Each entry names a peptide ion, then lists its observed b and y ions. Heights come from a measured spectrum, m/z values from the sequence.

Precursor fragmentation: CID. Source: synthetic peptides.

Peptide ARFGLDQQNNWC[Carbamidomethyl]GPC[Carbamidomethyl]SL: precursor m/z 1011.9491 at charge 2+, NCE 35
(375.214, 3) "b3"
(379.165, 3) "y3"
(432.235, 3) "b4"
(476.217, 25) "y4"
(533.239, 41) "y5"
(545.319, 14) "b5"
(660.346, 43) "b6"
(693.269, 67) "y6"
(745.833, 3) "b12²⁺"
(774.344, 5) "b13²⁺"
(788.405, 19) "b7"
(822.870, 4) "b14²⁺"
(879.349, 49) "y7"
(902.886, 31) "b15²⁺"
(916.464, 40) "b8"
(946.402, 42) "b16²⁺"
(976.431, 14) "y16²⁺"
(993.392, 88) "y8"
(1030.506, 26) "b9"
(1107.435, 15) "y9"
(1144.549, 36) "b10"
(1235.493, 13) "y10"
(1330.629, 100) "b11"
(1363.552, 20) "y11"
(1478.579, 6) "y12"
(1490.659, 78) "b12"
(1547.681, 37) "b13"
(1591.663, 1) "y13"
(1644.734, 1) "b14"
(1648.684, 6) "y14"
(1795.753, 10) "y15"

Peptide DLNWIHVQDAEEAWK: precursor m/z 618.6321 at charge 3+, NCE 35
(229.118, 29) "b2"
(267.140, 1) "y4²⁺"
(331.661, 1) "y5²⁺"
(333.192, 2) "y2"
(343.161, 16) "b3"
(367.179, 1) "y6²⁺"
(390.195, 1) "b6²⁺"
(404.229, 3) "y3"
(439.730, 1) "b7²⁺"
(488.722, 3) "y8²⁺"
(503.759, 7) "b8²⁺"
(529.241, 28) "b4"
(533.272, 6) "y4"
(538.256, 7) "y9²⁺"
(561.272, 5) "b9²⁺"
(596.791, 3) "b10²⁺"
(642.325, 8) "b5"
(661.312, 1) "b11²⁺"
(662.314, 9) "y5"
(663.328, 100) "y11²⁺"
(725.833, 1) "b12²⁺"
(733.352, 9) "y6"
(756.367, 73) "y12²⁺"
(761.352, 4) "b13²⁺"
(779.383, 5) "b6"
(848.378, 18) "y7"
(854.392, 3) "b14²⁺"
(869.931, 1) "y14²⁺"
(878.452, 3) "b7"
(976.437, 5) "y8"
(1006.510, 1) "b8"
(1075.505, 3) "y9"
(1121.537, 1) "b9"
(1192.575, 1) "b10"
(1212.564, 2) "y10"
(1321.617, 1) "b11"
(1325.648, 1) "y11"
(1521.697, 1) "b13"

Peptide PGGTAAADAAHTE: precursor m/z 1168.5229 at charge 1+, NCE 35
(384.188, 1) "b5"
(386.167, 2) "y3"
(455.225, 2) "b6"
(457.204, 1) "y4"
(526.262, 5) "b7"
(528.241, 11) "y5"
(641.289, 21) "b8"
(643.268, 7) "y6"
(712.326, 9) "b9"
(714.305, 6) "y7"
(783.363, 12) "b10"
(785.342, 6) "y8"
(856.380, 3) "y9"
(920.422, 100) "b11"
(957.427, 3) "y10"
(1014.449, 9) "y11"
(1021.470, 67) "b12"
(1071.470, 5) "y12"

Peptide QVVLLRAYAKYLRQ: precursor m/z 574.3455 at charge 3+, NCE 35
(228.134, 3) "b2"
(290.166, 3) "y4²⁺"
(303.178, 2) "y2"
(327.203, 2) "b3"
(354.214, 4) "y5²⁺"
(355.240, 1) "b6²⁺"
(389.732, 2) "y6²⁺"
(390.758, 1) "b7²⁺"
(416.262, 7) "y3"
(440.287, 1) "b4"
(471.264, 1) "y7²⁺"
(472.290, 1) "b8²⁺"
(506.782, 2) "y8²⁺"
(507.808, 2) "b9²⁺"
(553.371, 3) "b5"
(571.856, 1) "b10²⁺"
(579.325, 14) "y4"
(584.833, 5) "y9²⁺"
(641.375, 14) "y10²⁺"
(653.388, 2) "b11²⁺"
(697.917, 23) "y11²⁺"
(707.420, 5) "y5"
(709.472, 1) "b6"
(747.451, 100) "y12²⁺"
(778.457, 6) "y6"
(780.509, 2) "b7"
(787.980, 5) "b13²⁺"
(796.985, 5) "y13²⁺"
(941.520, 1) "y7"
(943.572, 1) "b8"
(1012.557, 1) "y8"
(1014.609, 2) "b9"
(1142.704, 1) "b10"